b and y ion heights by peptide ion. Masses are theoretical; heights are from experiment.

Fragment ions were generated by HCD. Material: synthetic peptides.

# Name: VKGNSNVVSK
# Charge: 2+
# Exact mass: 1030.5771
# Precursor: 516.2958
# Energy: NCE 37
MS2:
147.113 <7558> (y1),
228.171 <1122> (b2),
234.145 <5844> (y2),
333.213 <2578> (y3),
432.282 <565> (y4),
466.762 <6581> (y9++),
600.310 <2303> (b6),
633.357 <721> (y6),
699.378 <2561> (b7),
747.400 <787> (y7),
798.447 <790> (b8),
804.421 <9999> (y8),
932.516 <724> (y9)

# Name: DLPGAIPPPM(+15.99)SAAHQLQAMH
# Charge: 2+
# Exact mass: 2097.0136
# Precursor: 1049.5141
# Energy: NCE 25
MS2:
156.077 <176> (y1),
287.117 <91> (y2),
358.154 <49> (y3),
454.230 <1578> (b5),
486.213 <30> (y4),
567.314 <1700> (b6),
599.297 <38> (y5),
664.366 <185> (b7),
669.308 <135> (y12++),
717.834 <218> (y13++),
766.361 <9999> (y14++),
822.903 <435> (y15++),
864.414 <47> (y7),
906.459 <29> (b18++),
935.452 <2110> (y8),
935.459 <2110> (y18++),
971.979 <116> (b19++),
992.001 <328> (y19++),
1006.489 <45> (y9),
1093.521 <43> (y10),
1337.609 <100> (y12),
1434.662 <434> (y13),
1531.714 <3857> (y14),
1644.798 <90> (y15)

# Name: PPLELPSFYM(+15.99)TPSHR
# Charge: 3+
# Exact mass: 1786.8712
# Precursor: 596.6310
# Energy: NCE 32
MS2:
175.119 <1803> (y1),
248.635 <1538> (y4++),
308.197 <332> (b3),
312.178 <381> (y2),
372.677 <457> (y6++),
399.210 <848> (y3),
437.239 <1793> (b4),
454.208 <447> (y7++),
496.263 <9999> (y4),
550.324 <3537> (b5),
571.258 <392> (y9++),
597.310 <8149> (y5),
619.785 <869> (y10++),
734.408 <3054> (b7),
744.346 <3061> (y6),
881.477 <5122> (b8),
907.409 <1366> (y7),
1044.540 <1495> (b9),
1238.562 <500> (y10)

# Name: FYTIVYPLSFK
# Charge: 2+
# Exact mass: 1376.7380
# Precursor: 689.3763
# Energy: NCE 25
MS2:
147.113 <177> (y1),
294.181 <294> (y2),
311.139 <4499> (b2),
377.710 <28> (y6++),
381.213 <608> (y3),
412.187 <3728> (b3),
427.245 <155> (y7++),
483.787 <113> (y8++),
494.297 <96> (y4),
534.310 <383> (y9++),
591.350 <3752> (y5),
615.842 <224> (y10++),
624.339 <519> (b5),
754.413 <7377> (y6),
787.403 <96> (b6),
853.482 <9999> (y7),
966.566 <4118> (y8),
1067.614 <9853> (y9),
1230.677 <426> (y10)

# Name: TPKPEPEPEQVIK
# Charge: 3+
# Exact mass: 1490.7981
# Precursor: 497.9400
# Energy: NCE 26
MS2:
147.113 <409> (y1),
199.108 <757> (b2),
212.631 <30> (b4++),
260.197 <211> (y2),
277.153 <415> (b5++),
325.679 <4345> (b6++),
327.203 <395> (b3),
357.213 <7519> (y6++),
359.265 <187> (y3),
390.200 <5683> (b7++),
424.255 <150> (b4),
438.727 <129> (b8++),
470.261 <798> (y8++),
487.324 <513> (y4),
503.248 <45> (b9++),
553.298 <4538> (b5),
583.309 <100> (y10++),
616.366 <573> (y5),
616.812 <106> (b11++),
647.356 <228> (y11++),
650.351 <333> (b6),
673.354 <31> (b12++),
695.882 <363> (y12++),
713.419 <9999> (y6),
779.393 <1880> (b7),
842.462 <245> (y7),
939.515 <190> (y8),
1165.610 <59> (y10)

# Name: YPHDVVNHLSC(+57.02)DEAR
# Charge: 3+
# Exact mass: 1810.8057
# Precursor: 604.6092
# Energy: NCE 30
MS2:
175.119 <543> (y1),
246.156 <1678> (y2),
261.123 <1000> (b2),
375.199 <956> (y3),
398.182 <543> (b3),
425.690 <115> (y7++),
481.728 <2191> (b8++),
490.226 <421> (y4),
494.219 <981> (y8++),
513.209 <278> (b4),
538.270 <548> (b9++),
551.241 <735> (y9++),
600.775 <521> (y10++),
612.278 <112> (b5),
707.823 <3300> (y12++),
711.346 <117> (b6),
737.288 <9999> (y6),
776.352 <3910> (y13++),
783.836 <148> (b13++),
824.878 <576> (y14++),
825.389 <1985> (b7),
850.372 <3171> (y7),
962.448 <426> (b8),
987.431 <392> (y8),
1101.474 <431> (y9),
1200.543 <151> (y10)

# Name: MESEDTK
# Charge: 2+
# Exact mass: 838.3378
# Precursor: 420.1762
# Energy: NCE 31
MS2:
147.113 <2430> (y1),
248.160 <8744> (y2),
261.090 <2529> (b2),
348.122 <331> (b3),
363.187 <1925> (y3),
477.165 <96> (b4),
492.230 <850> (y4),
579.262 <9999> (y5),
592.192 <123> (b5),
708.305 <7934> (y6)

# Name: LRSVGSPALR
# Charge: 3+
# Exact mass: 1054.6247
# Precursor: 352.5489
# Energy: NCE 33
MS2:
175.119 <6098> (y1),
179.116 <116> (b3++),
228.650 <4121> (y4++),
270.192 <1352> (b2),
288.203 <3059> (y2),
357.224 <2043> (b3),
359.240 <9862> (y3),
456.293 <9999> (y4),
513.314 <4787> (b5),
543.325 <463> (y5),
600.346 <2541> (y6)

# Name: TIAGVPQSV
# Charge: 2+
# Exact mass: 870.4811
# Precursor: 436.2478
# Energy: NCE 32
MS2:
118.086 <5278> (y1),
205.118 <8920> (y2),
215.139 <6318> (b2),
286.176 <948> (b3),
333.177 <731> (y3),
343.198 <4389> (b4),
430.230 <9999> (y4),
442.266 <3603> (b5)

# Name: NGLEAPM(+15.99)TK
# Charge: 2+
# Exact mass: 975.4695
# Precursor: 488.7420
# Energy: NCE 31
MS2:
147.113 <923> (y1),
172.072 <6166> (b2),
246.628 <436> (y4++),
248.160 <721> (y2),
282.147 <105> (y5++),
285.156 <5297> (b3),
395.196 <565> (y3),
403.210 <305> (y7++),
414.198 <520> (b4),
485.235 <154> (b5),
492.249 <9267> (y4),
563.286 <6620> (y5),
692.328 <9999> (y6),
805.412 <1684> (y7),
862.434 <912> (y8)